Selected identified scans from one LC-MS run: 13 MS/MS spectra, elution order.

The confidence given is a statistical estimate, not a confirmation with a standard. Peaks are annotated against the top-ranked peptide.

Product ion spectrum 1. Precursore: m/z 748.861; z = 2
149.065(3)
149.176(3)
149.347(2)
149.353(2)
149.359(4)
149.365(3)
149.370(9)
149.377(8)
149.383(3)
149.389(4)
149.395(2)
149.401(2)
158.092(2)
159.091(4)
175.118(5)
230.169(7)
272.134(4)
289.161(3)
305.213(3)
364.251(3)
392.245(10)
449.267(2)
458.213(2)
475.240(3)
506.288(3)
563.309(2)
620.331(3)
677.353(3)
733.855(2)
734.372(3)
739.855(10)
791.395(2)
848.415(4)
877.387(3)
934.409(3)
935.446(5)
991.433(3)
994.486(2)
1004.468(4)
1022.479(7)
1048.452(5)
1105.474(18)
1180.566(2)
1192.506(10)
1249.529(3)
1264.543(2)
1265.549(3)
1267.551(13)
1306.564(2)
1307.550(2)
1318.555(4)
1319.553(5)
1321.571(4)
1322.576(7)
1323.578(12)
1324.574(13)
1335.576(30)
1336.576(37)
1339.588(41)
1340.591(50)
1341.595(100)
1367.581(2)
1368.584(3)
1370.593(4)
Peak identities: 175.118 -> y1, 289.161 -> y3, 475.240 -> y4, 877.387 -> y10, 934.409 -> y11, 991.433 -> y12, 1048.452 -> y13, 1105.474 -> y14, 392.245 -> b1, 449.267 -> b2, 506.288 -> b3, 563.309 -> b4, 620.331 -> b5, 677.353 -> b6, 734.372 -> b7, 791.395 -> b8, 848.415 -> b9, 935.446 -> b10, 1022.479 -> b11, 158.092 -> y1-NH3, 272.134 -> y3-NH3, 458.213 -> y4-NH3, 1004.468 -> b11-H2O, 364.251 -> a1, 994.486 -> a11, 739.855 -> prec-H2O^2+, 159.091 -> Imm-W, 305.213 -> tag ion
Possible identities:
* [TMTpro]-SGGGGGGGGSSWGGR	99%
Molecular formula: C54[13C]7H94N20[15N]2O22

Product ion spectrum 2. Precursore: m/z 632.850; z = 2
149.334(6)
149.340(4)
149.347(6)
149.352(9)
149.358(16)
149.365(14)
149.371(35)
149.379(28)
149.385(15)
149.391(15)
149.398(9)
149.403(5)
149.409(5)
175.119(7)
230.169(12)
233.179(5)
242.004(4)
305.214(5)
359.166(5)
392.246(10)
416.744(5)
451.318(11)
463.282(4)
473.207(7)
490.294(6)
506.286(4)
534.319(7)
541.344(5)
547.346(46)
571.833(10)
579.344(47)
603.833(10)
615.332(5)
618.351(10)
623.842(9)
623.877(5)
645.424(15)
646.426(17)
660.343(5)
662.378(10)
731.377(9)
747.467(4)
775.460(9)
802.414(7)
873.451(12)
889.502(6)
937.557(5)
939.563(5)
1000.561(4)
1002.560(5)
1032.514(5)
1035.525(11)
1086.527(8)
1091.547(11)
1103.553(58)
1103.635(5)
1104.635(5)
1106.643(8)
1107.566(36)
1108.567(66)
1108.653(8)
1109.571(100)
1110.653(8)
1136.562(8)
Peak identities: 175.119 -> y1, 660.343 -> y8, 731.377 -> y9, 802.414 -> y10, 873.451 -> y11, 392.246 -> b1, 463.282 -> b2, 534.319 -> b3, 662.378 -> b5, 775.460 -> b6, 889.502 -> b8, 359.166 -> y4-NH3, 473.207 -> y6-NH3, 747.467 -> a6, 623.842 -> prec-H2O^2+, 305.214 -> tag ion
Possible identities:
* [TMTpro]-SAAAGLGGGGSR	90%
Molecular formula: C45[13C]7H90N16[15N]2O18

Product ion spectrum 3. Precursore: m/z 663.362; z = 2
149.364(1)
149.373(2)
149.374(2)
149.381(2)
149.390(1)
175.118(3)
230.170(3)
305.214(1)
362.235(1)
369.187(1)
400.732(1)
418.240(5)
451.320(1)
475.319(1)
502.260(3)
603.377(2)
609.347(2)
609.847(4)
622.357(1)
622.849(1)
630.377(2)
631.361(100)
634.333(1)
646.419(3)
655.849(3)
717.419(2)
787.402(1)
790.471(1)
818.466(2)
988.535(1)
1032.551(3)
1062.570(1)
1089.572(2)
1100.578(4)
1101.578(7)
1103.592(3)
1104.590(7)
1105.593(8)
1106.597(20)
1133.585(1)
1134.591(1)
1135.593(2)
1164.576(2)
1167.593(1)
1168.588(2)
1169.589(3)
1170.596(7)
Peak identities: 175.118 -> y1, 362.235 -> b1, 475.319 -> b2, 603.377 -> b3, 717.419 -> b4, 818.466 -> b5, 787.402 -> y7-CH4SO, 988.535 -> b7-CH4SO, 1133.585 -> b8-H2O, 790.471 -> a5, 631.361 -> prec-CH4SO^2+, 305.214 -> tag ion, 1134.591 -> b8-H2O 13C, 1135.593 -> b8-H2O 13C2
Possible identities:
* [TMTpro]-GLQNTM[Oxidation]SVR	90%
Molecular formula: C48[13C]7H97N15[15N]2O18S

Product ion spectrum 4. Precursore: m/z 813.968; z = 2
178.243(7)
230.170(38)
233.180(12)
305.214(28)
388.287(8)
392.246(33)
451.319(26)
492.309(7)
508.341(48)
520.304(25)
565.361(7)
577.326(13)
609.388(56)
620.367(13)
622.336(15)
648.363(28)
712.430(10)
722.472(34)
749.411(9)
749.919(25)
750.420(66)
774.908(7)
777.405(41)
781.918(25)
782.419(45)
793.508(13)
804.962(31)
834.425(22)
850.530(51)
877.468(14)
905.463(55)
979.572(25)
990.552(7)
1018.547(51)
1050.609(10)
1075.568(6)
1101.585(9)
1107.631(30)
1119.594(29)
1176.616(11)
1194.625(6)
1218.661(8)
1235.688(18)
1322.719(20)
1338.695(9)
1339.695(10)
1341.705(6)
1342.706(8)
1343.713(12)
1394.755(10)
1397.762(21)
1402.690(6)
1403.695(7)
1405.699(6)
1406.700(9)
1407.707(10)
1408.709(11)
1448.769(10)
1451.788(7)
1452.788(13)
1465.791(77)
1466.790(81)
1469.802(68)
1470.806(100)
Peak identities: 451.319 -> y1, 508.341 -> y2, 609.388 -> y3, 722.472 -> y4, 793.508 -> y5, 850.530 -> y6, 979.572 -> y7, 1050.609 -> y8, 1107.631 -> y9, 1235.688 -> y10, 392.246 -> b1, 520.304 -> b2, 577.326 -> b3, 648.363 -> b4, 777.405 -> b5, 834.425 -> b6, 905.463 -> b7, 1018.547 -> b8, 1119.594 -> b9, 1176.616 -> b10, 1218.661 -> y10-NH3, 1101.585 -> b9-H2O, 492.309 -> a2, 620.367 -> a4, 749.411 -> a5, 877.468 -> a7, 990.552 -> a8, 804.962 -> prec-H2O^2+, 305.214 -> tag ion
Possible identities:
* [TMTpro]-SQGAEGALTGK[TMTpro]	99%
Molecular formula: C57[13C]14H121N15[15N]4O23

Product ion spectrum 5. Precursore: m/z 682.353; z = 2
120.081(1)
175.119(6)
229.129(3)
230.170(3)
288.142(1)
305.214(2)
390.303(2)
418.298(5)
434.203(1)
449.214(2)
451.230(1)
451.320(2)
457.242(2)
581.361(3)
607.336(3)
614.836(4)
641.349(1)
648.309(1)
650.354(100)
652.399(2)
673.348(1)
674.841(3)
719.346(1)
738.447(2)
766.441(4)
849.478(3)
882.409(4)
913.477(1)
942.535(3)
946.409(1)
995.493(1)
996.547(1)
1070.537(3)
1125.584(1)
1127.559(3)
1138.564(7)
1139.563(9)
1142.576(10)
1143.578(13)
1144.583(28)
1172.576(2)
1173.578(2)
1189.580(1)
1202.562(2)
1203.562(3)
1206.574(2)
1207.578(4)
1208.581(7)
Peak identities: 175.119 -> y1, 451.230 -> y3, 946.409 -> y7, 418.298 -> b1, 581.361 -> b2, 652.399 -> b3, 766.441 -> b4, 913.477 -> b5, 1189.580 -> b7, 434.203 -> y3-NH3, 648.309 -> y5-CH4SO, 719.346 -> y6-CH4SO, 882.409 -> y7-CH4SO, 849.478 -> b5-CH4SO, 996.547 -> b6-CH4SO, 1125.584 -> b7-CH4SO, 390.303 -> a1, 738.447 -> a4, 650.354 -> prec-CH4SO^2+, 673.348 -> prec-H2O^2+, 120.081 -> Imm-F, 305.214 -> tag ion
Possible identities:
* [TMTpro]-LYANM[Oxidation]FER	90%
Molecular formula: C55[13C]7H95N13[15N]2O17S

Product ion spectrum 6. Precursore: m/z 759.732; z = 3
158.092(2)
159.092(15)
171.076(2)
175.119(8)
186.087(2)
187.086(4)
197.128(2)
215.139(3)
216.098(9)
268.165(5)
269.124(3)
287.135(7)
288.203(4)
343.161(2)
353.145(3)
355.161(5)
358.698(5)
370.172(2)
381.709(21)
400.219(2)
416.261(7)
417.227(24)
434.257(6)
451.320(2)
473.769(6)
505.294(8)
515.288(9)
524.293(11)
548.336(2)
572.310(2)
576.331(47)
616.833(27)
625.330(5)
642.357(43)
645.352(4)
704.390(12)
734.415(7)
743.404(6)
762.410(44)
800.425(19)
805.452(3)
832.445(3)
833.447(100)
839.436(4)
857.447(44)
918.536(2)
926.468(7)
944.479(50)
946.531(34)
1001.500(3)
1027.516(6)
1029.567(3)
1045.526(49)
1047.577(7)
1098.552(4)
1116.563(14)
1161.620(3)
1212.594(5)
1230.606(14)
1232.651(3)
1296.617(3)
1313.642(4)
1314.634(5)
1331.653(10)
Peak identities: 175.119 -> y1, 288.203 -> y2, 416.261 -> y3, 642.357 -> y5, 743.404 -> y6, 800.425 -> y7, 857.447 -> y8, 944.479 -> y9, 1045.526 -> y10, 1116.563 -> y11, 1230.606 -> y12, 1331.653 -> y13, 434.257 -> b1, 505.294 -> b2, 576.331 -> b3, 762.410 -> b4, 833.447 -> b5, 946.531 -> b6, 1047.577 -> b7, 1161.620 -> b8, 1232.651 -> b9, 158.092 -> y1-NH3, 625.330 -> y5-NH3, 839.436 -> y8-H2O, 926.468 -> y9-H2O, 1027.516 -> y10-H2O, 1098.552 -> y11-H2O, 1212.594 -> y12-H2O, 1313.642 -> y13-H2O, 1314.634 -> y13-NH3, 1029.567 -> b7-H2O, 548.336 -> a3, 734.415 -> a4, 805.452 -> a5, 918.536 -> a6, 186.087 -> NA internal, 197.128 -> IT-H2O internal, 215.139 -> IT internal, 216.098 -> TN internal, 269.124 -> TNA-H2O internal, 287.135 -> TNA internal, 355.161 -> PEQ internal, 400.219 -> AITN internal, 159.092 -> Imm-W
Possible identities:
* [TMTpro]-EAAWAITNATSGGTPEQIR	99%
Molecular formula: C92[13C]7H158N26[15N]2O33

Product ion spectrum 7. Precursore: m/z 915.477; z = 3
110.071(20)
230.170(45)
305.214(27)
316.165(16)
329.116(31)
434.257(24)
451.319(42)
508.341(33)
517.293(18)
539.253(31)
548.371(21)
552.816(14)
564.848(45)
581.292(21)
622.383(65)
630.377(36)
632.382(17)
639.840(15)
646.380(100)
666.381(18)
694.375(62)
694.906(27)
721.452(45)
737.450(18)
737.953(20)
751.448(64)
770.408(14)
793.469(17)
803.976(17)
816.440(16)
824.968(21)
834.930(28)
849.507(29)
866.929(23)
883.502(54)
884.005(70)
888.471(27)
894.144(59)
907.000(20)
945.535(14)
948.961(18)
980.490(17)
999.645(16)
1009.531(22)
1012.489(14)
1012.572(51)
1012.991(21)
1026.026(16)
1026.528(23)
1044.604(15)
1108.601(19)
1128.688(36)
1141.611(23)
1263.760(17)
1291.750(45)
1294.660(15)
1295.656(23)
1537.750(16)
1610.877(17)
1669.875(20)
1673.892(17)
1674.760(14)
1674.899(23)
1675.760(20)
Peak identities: 451.319 -> y1, 508.341 -> y2, 622.383 -> y3, 721.452 -> y4, 849.507 -> y5, 1012.572 -> y6, 1141.611 -> y7, 639.840 -> y8^2+, 1537.750 -> y11, 1026.026 -> y16^2+, 434.257 -> b1, 581.292 -> b2, 694.375 -> b3, 1009.531 -> b6, 1108.601 -> b7, 866.929 -> b13^2+, 1012.489 -> b15^2+, 517.293 -> b2-CH4SO, 630.377 -> b3-CH4SO, 945.535 -> b6-CH4SO, 1044.604 -> b7-CH4SO, 666.381 -> a3, 894.144 -> prec-CH4SO^3+, 316.165 -> PFA internal, 110.071 -> Imm-H, 305.214 -> tag ion, 1012.991 -> b15^2+ 13C, 1026.528 -> y16^2+ 13C
Possible identities:
* [TMTpro]-EM[Oxidation]IPFAVVGSDHEYQVNGK[TMTpro]	99%
Molecular formula: C110[13C]14H192N26[15N]4O37S

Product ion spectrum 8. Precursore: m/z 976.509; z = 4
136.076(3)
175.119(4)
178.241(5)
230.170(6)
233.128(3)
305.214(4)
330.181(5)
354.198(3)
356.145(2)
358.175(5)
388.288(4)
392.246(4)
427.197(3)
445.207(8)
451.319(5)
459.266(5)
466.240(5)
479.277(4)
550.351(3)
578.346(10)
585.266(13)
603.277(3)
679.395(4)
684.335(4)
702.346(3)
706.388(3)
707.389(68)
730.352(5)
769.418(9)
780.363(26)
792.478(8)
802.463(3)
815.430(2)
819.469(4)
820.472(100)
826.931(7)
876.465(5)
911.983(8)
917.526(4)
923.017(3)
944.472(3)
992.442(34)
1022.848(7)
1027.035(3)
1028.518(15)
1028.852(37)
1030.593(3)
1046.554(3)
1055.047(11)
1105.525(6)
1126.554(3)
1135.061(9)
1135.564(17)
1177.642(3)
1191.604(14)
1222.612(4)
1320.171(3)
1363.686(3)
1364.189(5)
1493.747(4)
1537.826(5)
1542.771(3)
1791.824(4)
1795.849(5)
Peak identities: 175.119 -> y1, 466.240 -> y3, 780.363 -> y6, 992.442 -> y8, 1105.525 -> y9, 1537.826 -> y10, 769.418 -> y10^2+, 826.931 -> y11^2+, 876.465 -> y12^2+, 911.983 -> y13^2+, 1055.047 -> y16^2+, 1135.061 -> y17^2+, 1191.604 -> y18^2+, 1320.171 -> y21^2+, 1363.686 -> y22^2+, 1493.747 -> y24^2+, 1028.518 -> y25^3+, 392.246 -> b1, 479.277 -> b2, 578.346 -> b3, 707.389 -> b4, 820.472 -> b5, 917.526 -> b6, 1177.642 -> b8, 1126.554 -> y17-NH3^2+, 802.463 -> b5-H2O, 550.351 -> a3, 679.395 -> a4, 792.478 -> a5, 358.175 -> PPY internal, 445.207 -> PPYS internal, 603.277 -> PPYSGT internal, 136.076 -> Imm-Y, 305.214 -> tag ion, 1028.852 -> y25^3+ 13C, 1135.564 -> y17^2+ 13C, 1364.189 -> y22^2+ 13C
Possible identities:
* [TMTpro]-SSVELPPYSGTVLC[Carbamidomethyl]GTQAVDK[TMTpro]LPDGQEYQR	99%
Molecular formula: C158[13C]14H274N40[15N]4O56S

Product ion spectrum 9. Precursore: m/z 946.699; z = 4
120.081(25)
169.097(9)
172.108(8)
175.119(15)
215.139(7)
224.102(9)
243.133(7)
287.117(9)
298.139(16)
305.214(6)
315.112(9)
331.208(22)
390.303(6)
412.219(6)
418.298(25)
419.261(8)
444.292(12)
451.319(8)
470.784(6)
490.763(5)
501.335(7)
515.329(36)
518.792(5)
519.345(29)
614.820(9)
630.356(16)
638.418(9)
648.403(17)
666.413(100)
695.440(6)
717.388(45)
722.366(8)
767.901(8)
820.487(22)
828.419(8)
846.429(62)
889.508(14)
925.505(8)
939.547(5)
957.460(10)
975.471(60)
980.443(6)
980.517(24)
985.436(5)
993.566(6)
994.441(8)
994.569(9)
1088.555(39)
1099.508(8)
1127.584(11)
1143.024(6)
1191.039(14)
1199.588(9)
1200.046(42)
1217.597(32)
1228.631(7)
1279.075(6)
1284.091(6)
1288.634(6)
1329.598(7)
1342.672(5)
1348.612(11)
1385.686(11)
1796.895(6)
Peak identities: 175.119 -> y1, 331.208 -> y3, 444.292 -> y4, 515.329 -> y5, 630.356 -> y6, 717.388 -> y7, 846.429 -> y8, 975.471 -> y9, 1088.555 -> y10, 1217.597 -> y11, 1288.634 -> y12, 1385.686 -> y13, 1796.895 -> y17, 418.298 -> b1, 519.345 -> b2, 666.413 -> b3, 820.487 -> b5, 980.517 -> b6, 1127.584 -> b7, 1228.631 -> b8, 1342.672 -> b9, 994.441 -> b14^2+, 1099.508 -> b16^2+, 1143.024 -> b17^2+, 1200.046 -> b18^2+, 1284.091 -> b20^2+, 1348.612 -> b21^2+, 828.419 -> y8-H2O, 957.460 -> y9-H2O, 1199.588 -> y11-H2O, 501.335 -> b2-H2O, 648.403 -> b3-H2O, 985.436 -> b14-H2O^2+, 1191.039 -> b18-H2O^2+, 390.303 -> a1, 638.418 -> a3, 169.097 -> PA internal, 215.139 -> EL-CO internal, 243.133 -> EL internal, 298.139 -> PAE internal, 315.112 -> PGC[Carbamidomethyl] internal, 412.219 -> PLSN internal, 120.081 -> Imm-F, 305.214 -> tag ion
Possible identities:
* [TMTpro]-ITFPGC[Carbamidomethyl]FTNTC[Carbamidomethyl]C[Carbamidomethyl]SHPLSNPAELEESDALGVR	99%
Molecular formula: C155[13C]7H252N42[15N]2O54S3

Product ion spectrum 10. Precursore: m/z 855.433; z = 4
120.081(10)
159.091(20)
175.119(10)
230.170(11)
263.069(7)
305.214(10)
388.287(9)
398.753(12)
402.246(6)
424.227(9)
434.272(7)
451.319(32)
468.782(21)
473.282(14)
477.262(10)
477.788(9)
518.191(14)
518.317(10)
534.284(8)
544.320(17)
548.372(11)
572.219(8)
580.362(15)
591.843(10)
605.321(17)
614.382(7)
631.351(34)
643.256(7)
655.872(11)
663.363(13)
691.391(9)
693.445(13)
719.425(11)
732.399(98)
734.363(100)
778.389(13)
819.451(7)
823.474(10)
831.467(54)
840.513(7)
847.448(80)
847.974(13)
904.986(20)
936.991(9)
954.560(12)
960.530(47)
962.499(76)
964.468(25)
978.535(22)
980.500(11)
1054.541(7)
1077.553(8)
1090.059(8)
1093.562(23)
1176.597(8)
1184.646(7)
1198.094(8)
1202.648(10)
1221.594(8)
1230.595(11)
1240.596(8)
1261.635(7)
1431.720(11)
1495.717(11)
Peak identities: 175.119 -> y1, 402.246 -> y3, 473.282 -> y4, 544.320 -> y5, 631.351 -> y6, 732.399 -> y7, 831.467 -> y8, 978.535 -> y9, 1093.562 -> y10, 1240.596 -> y11, 1495.717 -> y14, 477.262 -> b2, 534.284 -> b3, 605.321 -> b4, 734.363 -> b5, 847.448 -> b6, 960.530 -> b7, 1261.635 -> b9, 904.986 -> b11^2+, 962.499 -> b12^2+, 1054.541 -> b14^2+, 1090.059 -> b15^2+, 1176.597 -> y11-CH4SO, 1431.720 -> y14-CH4SO, 819.451 -> a6, 263.069 -> M[Oxidation]D internal, 518.191 -> PSAM[Oxidation]D internal, 663.363 -> DK[TMTpro]D internal, 778.389 -> DK[TMTpro]DD internal, 120.081 -> Imm-F, 159.091 -> Imm-W, 305.214 -> tag ion
Possible identities:
* [TMTpro]-GDGAELIWDK[TMTpro]DDPSAM[Oxidation]DFVTSAANLR	99%
Molecular formula: C136[13C]14H234N34[15N]4O50S
Likely interfering peptide: [TMTpro]-AHVLAASVEQATENFLEK[TMTpro] (3+), giving 451.319 -> y1, 580.362 -> y2, 693.445 -> y3, 840.513 -> y4, 954.560 -> y5, 1184.646 -> y7

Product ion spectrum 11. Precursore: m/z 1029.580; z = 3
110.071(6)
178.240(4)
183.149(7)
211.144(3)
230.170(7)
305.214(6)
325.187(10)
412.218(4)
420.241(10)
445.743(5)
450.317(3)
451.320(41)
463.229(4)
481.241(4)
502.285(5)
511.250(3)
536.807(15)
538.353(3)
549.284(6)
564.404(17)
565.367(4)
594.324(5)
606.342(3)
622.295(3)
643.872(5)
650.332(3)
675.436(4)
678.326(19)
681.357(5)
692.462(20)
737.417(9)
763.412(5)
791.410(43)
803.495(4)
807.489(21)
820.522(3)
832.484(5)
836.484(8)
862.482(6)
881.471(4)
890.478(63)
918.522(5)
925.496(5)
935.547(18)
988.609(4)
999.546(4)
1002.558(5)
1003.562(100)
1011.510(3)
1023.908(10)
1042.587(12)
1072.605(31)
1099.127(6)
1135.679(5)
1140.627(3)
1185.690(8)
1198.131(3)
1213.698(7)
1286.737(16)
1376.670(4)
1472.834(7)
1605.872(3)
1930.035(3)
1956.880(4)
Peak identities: 451.320 -> y1, 564.404 -> y2, 692.462 -> y3, 807.489 -> y4, 935.547 -> y5, 1072.605 -> y6, 536.807 -> y6^2+, 1185.690 -> y7, 1286.737 -> y8, 643.872 -> y8^2+, 1472.834 -> y10, 1042.587 -> y16^2+, 1099.127 -> y17^2+, 420.241 -> b1, 549.284 -> b2, 678.326 -> b3, 791.410 -> b4, 890.478 -> b5, 1003.562 -> b6, 1213.698 -> b8, 1140.627 -> b18^2+, 1198.131 -> b19^2+, 675.436 -> y3-NH3, 918.522 -> y5-NH3, 650.332 -> a3, 763.412 -> a4, 862.482 -> a5, 1023.908 -> prec-NH3^3+, 183.149 -> LP-CO internal, 211.144 -> LP internal, 325.187 -> PIN internal, 412.218 -> PINS internal, 110.071 -> Imm-H, 305.214 -> tag ion
Possible identities:
* [TMTpro]-DEELVLPINSSLSVTLHQDQLK[TMTpro]	99%
Molecular formula: C124[13C]14H230N30[15N]4O44

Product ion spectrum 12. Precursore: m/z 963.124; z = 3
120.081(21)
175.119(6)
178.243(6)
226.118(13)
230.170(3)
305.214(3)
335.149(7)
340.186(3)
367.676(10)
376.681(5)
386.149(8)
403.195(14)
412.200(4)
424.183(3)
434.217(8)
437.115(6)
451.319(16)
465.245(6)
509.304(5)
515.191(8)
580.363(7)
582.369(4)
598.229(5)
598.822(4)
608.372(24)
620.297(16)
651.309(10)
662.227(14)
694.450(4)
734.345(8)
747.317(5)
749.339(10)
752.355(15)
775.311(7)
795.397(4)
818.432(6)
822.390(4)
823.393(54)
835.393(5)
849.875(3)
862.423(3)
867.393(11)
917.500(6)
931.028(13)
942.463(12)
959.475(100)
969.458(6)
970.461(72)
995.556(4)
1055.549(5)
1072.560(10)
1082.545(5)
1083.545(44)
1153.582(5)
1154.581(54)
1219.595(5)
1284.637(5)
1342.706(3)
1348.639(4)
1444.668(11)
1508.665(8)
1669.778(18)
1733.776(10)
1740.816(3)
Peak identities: 175.119 -> y1, 335.149 -> y2, 434.217 -> y3, 620.297 -> y4, 749.339 -> y5, 862.423 -> y6, 959.475 -> y7, 1072.560 -> y8, 1219.595 -> y9, 1348.639 -> y10, 1508.665 -> y11, 1733.776 -> y13, 867.393 -> y13^2+, 465.245 -> b1, 651.309 -> b3, 752.355 -> b4, 823.393 -> b5, 970.461 -> b6, 1083.545 -> b7, 1154.581 -> b8, 1284.637 -> y10-CH4SO, 1444.668 -> y11-CH4SO, 1669.778 -> y13-CH4SO, 835.393 -> y13-CH4SO^2+, 1740.816 -> y14-CH4SO, 734.345 -> b4-H2O, 795.397 -> a5, 942.463 -> a6, 1055.549 -> a7, 226.118 -> PQ internal, 340.186 -> PIE internal, 386.149 -> PQC[Carbamidomethyl] internal, 437.115 -> C[Carbamidomethyl]EM[Oxidation] internal, 515.191 -> PQC[Carbamidomethyl]E internal, 662.227 -> PQC[Carbamidomethyl]EM[Oxidation] internal, 775.311 -> PQC[Carbamidomethyl]EM[Oxidation]I internal, 120.081 -> Imm-F, 305.214 -> tag ion
Possible identities:
* [TMTpro]-C[Carbamidomethyl]GETAFIAPQC[Carbamidomethyl]EM[Oxidation]IPIEWVC[Carbamidomethyl]R	99%
Molecular formula: C119[13C]7H196N30[15N]2O37S4

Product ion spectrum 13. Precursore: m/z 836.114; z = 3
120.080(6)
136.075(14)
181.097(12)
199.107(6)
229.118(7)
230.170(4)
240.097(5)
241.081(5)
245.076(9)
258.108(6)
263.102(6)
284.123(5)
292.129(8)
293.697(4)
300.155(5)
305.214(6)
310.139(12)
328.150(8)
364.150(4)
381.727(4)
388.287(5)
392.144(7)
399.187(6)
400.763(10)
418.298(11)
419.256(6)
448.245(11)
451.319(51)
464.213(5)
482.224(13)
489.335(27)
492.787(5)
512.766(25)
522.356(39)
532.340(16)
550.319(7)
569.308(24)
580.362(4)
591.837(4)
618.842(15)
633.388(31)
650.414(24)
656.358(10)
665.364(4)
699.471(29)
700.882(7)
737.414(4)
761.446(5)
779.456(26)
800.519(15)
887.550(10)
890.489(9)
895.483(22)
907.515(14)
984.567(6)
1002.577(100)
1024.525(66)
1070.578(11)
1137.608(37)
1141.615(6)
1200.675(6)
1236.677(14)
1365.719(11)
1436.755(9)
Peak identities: 451.319 -> y1, 522.356 -> y2, 650.414 -> y3, 779.456 -> y4, 907.515 -> y5, 1070.578 -> y6, 1141.615 -> y7, 419.256 -> b1, 532.340 -> b2, 633.388 -> b3, 895.483 -> b5, 1024.525 -> b6, 1137.608 -> b7, 1236.677 -> b8, 1365.719 -> b9, 1436.755 -> b10, 761.446 -> y4-H2O, 890.489 -> y5-NH3, 229.118 -> VE internal, 240.097 -> QE-H2O internal, 245.076 -> DE internal, 258.108 -> QE internal, 263.102 -> FD internal, 292.129 -> YQ internal, 300.155 -> VEA internal, 364.150 -> TFD internal, 392.144 -> FDE internal, 120.080 -> Imm-F, 136.075 -> Imm-Y, 305.214 -> tag ion
Possible identities:
* [TMTpro]-NITFDELVEAYQEQAK[TMTpro]	99%
Molecular formula: C100[13C]14H178N22[15N]4O36

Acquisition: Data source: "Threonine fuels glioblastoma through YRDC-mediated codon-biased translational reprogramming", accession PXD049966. Origin (species): Homo sapiens. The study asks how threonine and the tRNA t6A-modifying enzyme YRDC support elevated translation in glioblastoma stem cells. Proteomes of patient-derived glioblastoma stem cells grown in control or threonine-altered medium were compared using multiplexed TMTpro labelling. Recorded for this sample: strain: GSC456; material: glioblastoma stem cells; health: glioblastoma; fraction: 04. The digestion used trypsin. Instrument: Orbitrap Fusion Lumos (fragmentation by HCD).